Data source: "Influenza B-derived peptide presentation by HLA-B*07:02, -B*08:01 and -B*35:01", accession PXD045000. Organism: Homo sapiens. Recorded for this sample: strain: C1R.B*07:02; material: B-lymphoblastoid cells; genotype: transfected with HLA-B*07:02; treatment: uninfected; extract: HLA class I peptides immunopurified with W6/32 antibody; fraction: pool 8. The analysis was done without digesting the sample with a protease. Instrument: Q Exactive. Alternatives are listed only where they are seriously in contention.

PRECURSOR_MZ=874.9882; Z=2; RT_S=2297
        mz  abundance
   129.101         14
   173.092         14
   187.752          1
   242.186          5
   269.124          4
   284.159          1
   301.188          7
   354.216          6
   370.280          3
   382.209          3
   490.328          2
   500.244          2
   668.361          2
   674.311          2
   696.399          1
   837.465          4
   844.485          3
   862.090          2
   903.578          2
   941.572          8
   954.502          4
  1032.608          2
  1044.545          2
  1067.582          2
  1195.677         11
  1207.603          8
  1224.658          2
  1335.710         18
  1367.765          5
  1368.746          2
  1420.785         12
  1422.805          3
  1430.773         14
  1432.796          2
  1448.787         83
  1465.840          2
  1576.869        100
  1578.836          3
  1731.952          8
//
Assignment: GPNIYELRTYKLKPG (99%)
Formula: C81H129N21O22 | Mass error: -0.1 ppm | Explained intensity: 79% | Source protein: Protein NipSnap homolog 1 (NIPSNAP1, Q9BPW8) | Protein positions: 181-195
Interpreted peaks: 173.092 y2 | 242.186 internal KL | 269.124 b3 | 284.159 y3-NH3 | 301.188 y3 | 354.216 a4 | 370.280 internal KLK | 382.209 b4 | 668.361 b11^2 | 674.311 b6 | 837.465 b14^2 | 1044.545 b9 | 1207.603 b10 | 1335.710 b11 | 1367.765 y11 | 1420.785 a12 | 1430.773 b12-H2O | 1448.787 b12 | 1576.869 b13